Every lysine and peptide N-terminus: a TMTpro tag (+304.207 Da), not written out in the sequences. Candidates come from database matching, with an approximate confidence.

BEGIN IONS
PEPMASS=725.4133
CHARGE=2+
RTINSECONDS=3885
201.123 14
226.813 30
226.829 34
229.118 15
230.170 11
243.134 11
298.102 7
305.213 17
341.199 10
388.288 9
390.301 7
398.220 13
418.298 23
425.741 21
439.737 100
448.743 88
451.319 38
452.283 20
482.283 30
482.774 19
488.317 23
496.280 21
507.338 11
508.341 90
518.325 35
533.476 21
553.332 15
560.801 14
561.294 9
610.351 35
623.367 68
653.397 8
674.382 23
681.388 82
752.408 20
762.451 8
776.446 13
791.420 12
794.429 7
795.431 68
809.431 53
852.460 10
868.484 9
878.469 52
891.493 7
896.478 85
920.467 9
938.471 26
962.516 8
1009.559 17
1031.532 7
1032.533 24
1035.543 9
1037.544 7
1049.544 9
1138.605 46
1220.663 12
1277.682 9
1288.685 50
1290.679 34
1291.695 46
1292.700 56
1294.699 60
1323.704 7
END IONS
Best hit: LTQEGESLLR, 90%
Mods: only the fixed ones
Elemental formula: C56[13C]7H109N15[15N]2O21
Theoretical neutral mass: 1448.8159 Da
Error: -2.7 ppm
Share of listed intensity explained: 9%
Protein match: Putative LysR-family transcriptional regulator (Bd3712, Q6MH47)
Observed mass: 1448.812 Da
Matched peaks: 1032.53 is y9, 418.30 is b1, 674.38 is y6, 488.32 is y4, 305.21 is intact tag, 776.45 is b4, 1049.54 is b7, 962.52 is b6, 1031.53 is b7-H2O, 390.30 is a1
Probably co-isolated: FTGANTLEVEGENGK, charge 3, m/z 725.39; its peaks: 451.32 is y1, 508.34 is y2, 553.33 is b2, 610.35 is b3, 681.39 is b4, 795.43 is b5, 896.48 is b6, 1009.56 is b7, 1138.61 is b8

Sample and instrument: Origin (species): Bdellovibrio bacteriovorus HD100. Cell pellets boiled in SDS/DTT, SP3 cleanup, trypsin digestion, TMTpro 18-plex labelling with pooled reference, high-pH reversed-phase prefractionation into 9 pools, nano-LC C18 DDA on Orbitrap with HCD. Experimental condition: strain: HD100 and K-12 MG1655; material: cell pellet; genotype: wild type; medium: Ca/HEPES buffer. For digestion, trypsin was used. MS/MS acquired on Orbitrap Fusion Lumos.